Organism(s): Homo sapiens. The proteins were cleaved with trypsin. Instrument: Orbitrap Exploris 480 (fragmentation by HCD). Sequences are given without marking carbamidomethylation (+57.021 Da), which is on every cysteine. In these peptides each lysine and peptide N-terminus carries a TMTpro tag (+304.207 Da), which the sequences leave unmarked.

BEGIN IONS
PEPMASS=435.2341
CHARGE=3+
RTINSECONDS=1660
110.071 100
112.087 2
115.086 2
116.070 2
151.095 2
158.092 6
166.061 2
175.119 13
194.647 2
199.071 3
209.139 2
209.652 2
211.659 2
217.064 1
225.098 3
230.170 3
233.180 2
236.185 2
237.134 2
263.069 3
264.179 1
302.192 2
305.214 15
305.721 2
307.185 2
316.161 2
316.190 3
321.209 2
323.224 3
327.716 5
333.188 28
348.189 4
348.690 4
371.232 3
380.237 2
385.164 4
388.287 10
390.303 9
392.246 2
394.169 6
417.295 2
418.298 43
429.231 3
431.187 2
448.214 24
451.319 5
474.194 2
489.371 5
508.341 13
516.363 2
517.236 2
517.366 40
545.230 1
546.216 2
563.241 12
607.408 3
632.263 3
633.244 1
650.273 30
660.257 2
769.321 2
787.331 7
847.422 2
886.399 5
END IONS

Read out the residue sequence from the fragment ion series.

The precursor is at m/z 435.2341, its charge is 3+, and its neutral mass is 1302.680 Da.

y series, read from the C-terminus, beginning at water plus a proton (19.018):
y1 175.119: +156.101 = R
y3 333.188: +158.069 = a gap, perhaps A + S, or G + T
y4 448.214: +115.026 = D
y5 563.241: +115.027 = a gap consistent with D
y6 650.273: +87.032 = S
y7 787.331: +137.058 = H
y8 886.399: +99.068 = V
From the last y ion to the intact peptide (MH+): 417.29 = L/I with the terminal +304.21

Here is the b series, read from the N-terminus and starting from a proton (1.007):
b1 418.298: +417.291 = L/I with the terminal +304.21
b2 517.366: +99.068 = V

From these steps alone: LVHS[115.027 Da]D[158.069 Da]R. Any L could be I.

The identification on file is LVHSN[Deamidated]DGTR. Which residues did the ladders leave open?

Gap 115.027 -> N[Deamidated] (115.027)
Gap 158.069 -> GT (158.069)
Calculated mass 1302.685 Da; observed 1302.680 Da.

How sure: confident
Fragment ions: {"110.071": "imm(H)", "112.087": "imm(R-17)", "158.092": "y1-17", "175.119": "y1", "209.139": "int VH-28", "225.098": "int HS", "237.134": "int VH", "305.214": "whole tag", "316.161": "y3-17", "327.716": "b3(2+)", "333.188": "y3", "371.232": "b4(2+)", "385.164": "y7-18(2+)", "390.303": "a1", "394.169": "y7(2+)", "418.298": "b1", "429.231": "precursor-18(3+)", "431.187": "y4-17", "448.214": "y4", "489.371": "a2", "517.366": "b2", "545.230": "y5-18", "546.216": "y5-17", "563.241": "y5", "632.263": "y6-18", "633.244": "y6-17", "650.273": "y6", "769.321": "y7-18", "787.331": "y7", "886.399": "y8"}